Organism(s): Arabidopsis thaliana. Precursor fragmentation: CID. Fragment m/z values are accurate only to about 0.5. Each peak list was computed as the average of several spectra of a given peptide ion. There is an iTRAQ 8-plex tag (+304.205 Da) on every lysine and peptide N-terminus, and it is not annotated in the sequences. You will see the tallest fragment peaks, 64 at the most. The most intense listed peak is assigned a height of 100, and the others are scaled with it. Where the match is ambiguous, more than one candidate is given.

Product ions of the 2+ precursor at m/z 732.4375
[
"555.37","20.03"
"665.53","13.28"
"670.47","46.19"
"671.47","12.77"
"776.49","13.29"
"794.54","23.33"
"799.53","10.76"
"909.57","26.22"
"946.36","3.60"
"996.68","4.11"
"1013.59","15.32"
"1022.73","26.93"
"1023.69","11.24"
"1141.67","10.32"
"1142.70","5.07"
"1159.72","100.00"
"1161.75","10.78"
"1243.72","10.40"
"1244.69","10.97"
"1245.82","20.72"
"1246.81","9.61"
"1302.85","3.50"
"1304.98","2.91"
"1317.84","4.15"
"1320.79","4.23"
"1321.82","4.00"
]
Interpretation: HIDETLK
How sure: 99%
Modifications: only the fixed ones
Chemical formula: C51[13C]14H110N16[15N]2O19
Matched intensity: 53%
Bond coverage: 5 of 6
From protein: Peroxiredoxin Q, chloroplastic (PRXQ, Q9LU86)
Fragment assignments: 555.37 = b2; 665.53 = y3; 670.47 = b3; 671.47 = b3 13C; 776.49 = y4-18; 794.54 = y4; 799.53 = b4; 909.57 = y5; 996.68 = b6-17; 1013.59 = b6; 1022.73 = y6; 1023.69 = y6 13C